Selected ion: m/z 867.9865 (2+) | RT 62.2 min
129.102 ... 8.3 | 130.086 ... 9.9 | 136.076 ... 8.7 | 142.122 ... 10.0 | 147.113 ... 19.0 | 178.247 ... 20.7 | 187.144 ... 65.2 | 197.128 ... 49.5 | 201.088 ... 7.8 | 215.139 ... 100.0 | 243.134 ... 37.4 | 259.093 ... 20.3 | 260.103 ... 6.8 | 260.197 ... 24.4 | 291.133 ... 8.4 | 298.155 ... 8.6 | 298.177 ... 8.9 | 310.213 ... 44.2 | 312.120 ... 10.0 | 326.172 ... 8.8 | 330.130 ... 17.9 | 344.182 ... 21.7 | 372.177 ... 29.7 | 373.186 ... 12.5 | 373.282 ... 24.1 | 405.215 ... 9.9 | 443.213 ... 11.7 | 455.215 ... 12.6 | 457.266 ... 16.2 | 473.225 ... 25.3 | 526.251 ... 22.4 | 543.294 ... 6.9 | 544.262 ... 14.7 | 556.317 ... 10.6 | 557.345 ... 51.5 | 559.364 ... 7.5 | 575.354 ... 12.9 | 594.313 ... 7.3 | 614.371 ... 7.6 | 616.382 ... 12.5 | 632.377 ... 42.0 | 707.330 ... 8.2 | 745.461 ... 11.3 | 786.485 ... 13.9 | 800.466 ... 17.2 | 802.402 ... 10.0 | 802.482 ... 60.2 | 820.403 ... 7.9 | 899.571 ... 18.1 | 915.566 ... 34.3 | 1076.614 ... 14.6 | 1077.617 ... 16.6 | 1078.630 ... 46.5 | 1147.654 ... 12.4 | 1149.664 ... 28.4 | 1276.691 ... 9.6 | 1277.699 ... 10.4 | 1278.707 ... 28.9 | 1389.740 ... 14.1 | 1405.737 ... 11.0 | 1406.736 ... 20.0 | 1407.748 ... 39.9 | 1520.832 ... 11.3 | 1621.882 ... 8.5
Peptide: ITVEETYLGIGWLLK
ID confidence: 90%
Other possibilities: ITEVETYLGIGWLLK (5%)
Modified residues: none
Formula: C83H131N17O23
Precursor error: -1.1 ppm
Intensity explained: 29%
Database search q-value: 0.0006
Neutral mass: 1733.958 Da
Residues whose order the peaks leave open: V3-Y7, G9-I10
Ion assignments for the leading candidate:
b2 215.139
a2 187.144
b2-H2O 197.128
y2 260.197
y3 373.282
y1 147.113
y8 899.571
y7 786.485
y5 616.382
y13 1520.832
y1-NH3 130.086
imm Y 136.076
y14 1621.882
y1-H2O 129.102
y4 559.364

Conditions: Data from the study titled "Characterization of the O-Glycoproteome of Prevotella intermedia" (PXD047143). Species: Prevotella intermedia ATCC 25611 = DSM 20706. Sample details: strain: ATCC 25611. The digesting enzyme was trypsin. Run on Orbitrap Fusion Lumos.